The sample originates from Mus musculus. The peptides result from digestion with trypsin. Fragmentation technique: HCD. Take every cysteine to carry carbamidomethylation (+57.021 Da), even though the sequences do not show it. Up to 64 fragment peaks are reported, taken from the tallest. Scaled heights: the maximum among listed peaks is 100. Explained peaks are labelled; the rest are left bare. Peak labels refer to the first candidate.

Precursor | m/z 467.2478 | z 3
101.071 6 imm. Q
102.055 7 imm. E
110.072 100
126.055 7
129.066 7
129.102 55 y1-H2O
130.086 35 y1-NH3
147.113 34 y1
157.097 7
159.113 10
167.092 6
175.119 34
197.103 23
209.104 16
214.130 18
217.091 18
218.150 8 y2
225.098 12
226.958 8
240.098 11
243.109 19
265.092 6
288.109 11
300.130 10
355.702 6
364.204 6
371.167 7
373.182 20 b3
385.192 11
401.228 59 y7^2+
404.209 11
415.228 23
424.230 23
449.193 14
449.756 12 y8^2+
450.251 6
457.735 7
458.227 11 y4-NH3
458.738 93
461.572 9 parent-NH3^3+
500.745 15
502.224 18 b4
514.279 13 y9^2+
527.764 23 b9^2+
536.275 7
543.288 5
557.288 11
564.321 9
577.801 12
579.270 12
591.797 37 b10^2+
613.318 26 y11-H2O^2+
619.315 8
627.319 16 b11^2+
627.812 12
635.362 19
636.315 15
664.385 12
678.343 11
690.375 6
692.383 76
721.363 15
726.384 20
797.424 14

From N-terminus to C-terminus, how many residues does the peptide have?
A total of 12 residues.

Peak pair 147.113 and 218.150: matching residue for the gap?
The residue mass of alanine (A) is 71.037, which matches the gap of 71.037.

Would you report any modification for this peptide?
Nope.

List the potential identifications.
  RTDEPVRAEQAK	99%

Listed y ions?
y1, y2, y7, y8 and y9.

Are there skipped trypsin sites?
2; cleavage was missed after R1 and R7.

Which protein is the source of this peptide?
LLGL scribble cell polarity complex component 2 (Llgl2, Q3TJ91), residues 757 to 768.